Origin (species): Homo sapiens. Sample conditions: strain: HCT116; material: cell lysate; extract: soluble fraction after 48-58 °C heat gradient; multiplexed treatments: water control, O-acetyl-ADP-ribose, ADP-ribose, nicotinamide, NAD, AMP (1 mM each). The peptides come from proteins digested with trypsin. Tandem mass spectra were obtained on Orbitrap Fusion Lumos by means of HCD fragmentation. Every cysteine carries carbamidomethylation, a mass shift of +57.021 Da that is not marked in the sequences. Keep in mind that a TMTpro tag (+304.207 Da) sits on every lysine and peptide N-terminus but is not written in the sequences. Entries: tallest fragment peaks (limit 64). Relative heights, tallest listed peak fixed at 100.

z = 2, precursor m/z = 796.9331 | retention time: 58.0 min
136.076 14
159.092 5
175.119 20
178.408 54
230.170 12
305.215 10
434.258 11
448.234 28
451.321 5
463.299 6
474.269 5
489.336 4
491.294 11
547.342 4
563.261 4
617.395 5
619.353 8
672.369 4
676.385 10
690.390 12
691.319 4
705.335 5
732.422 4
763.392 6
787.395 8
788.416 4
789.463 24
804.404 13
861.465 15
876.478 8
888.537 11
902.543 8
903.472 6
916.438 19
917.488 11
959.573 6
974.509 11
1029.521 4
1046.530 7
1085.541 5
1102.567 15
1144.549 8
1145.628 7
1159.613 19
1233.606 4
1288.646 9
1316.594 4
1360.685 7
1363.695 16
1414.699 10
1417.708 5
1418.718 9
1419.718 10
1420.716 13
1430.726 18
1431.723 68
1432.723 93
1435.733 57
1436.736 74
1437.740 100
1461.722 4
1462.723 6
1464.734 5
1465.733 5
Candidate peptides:
1. WQAVLQDCIR | 99%
Error: +3.2 ppm; Explained intensity: 21%; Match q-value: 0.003; Protein's organism: Homo sapiens; Order not fixed by the main ion series: C8-I9
Ions assigned: 159.092: imm(W); 175.119: y1; 305.215: whole tag; 448.234: y3; 463.299: a1; 491.294: b1; 563.261: y4; 619.353: b2; 690.390: b3; 691.319: y5; 788.416: parent-NH3++; 789.463: b4; 804.404: y6; 902.543: b5; 903.472: y7; 974.509: y8; 1085.541: y9-NH3; 1102.567: y9; 1145.628: b7